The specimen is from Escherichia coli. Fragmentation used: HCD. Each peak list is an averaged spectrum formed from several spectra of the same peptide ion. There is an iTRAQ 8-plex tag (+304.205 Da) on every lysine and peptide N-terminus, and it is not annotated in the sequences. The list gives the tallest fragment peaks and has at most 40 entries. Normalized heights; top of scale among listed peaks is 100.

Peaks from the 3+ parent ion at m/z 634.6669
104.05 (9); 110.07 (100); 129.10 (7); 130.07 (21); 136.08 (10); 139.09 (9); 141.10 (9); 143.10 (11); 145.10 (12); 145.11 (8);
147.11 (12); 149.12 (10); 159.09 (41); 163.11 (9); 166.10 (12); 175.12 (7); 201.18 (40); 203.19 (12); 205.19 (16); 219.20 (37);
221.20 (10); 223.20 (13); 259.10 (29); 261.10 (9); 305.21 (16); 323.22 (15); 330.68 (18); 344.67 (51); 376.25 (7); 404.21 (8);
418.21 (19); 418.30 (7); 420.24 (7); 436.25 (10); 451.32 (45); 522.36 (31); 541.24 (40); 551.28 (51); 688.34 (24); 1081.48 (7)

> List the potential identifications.
MDHFMDWLAK
Conf.: near certain, 99%
Competing matches: nothing close

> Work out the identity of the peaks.
y_1 = 451.32; y_2 = 522.36; b_1 = 436.25; b_2 = 551.28; b_3 = 688.34; b_3^2 = 344.67; b_4^2 = 418.21; b_6 = 1081.48; b_6^2 = 541.24; immonium M = 104.05; immonium H = 110.07; immonium W = 159.09; tag ion = 305.21

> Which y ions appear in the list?
y1 and y2.

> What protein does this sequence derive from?
Formate acetyltransferase 1 (pflB, P09373), residues 480 to 489.

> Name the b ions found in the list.
b1, b2, b3, b4 and b6.

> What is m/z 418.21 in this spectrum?
m/z 418.21 is due to b_4^2, that is, the first 4 residues (MDHF), charge 2+.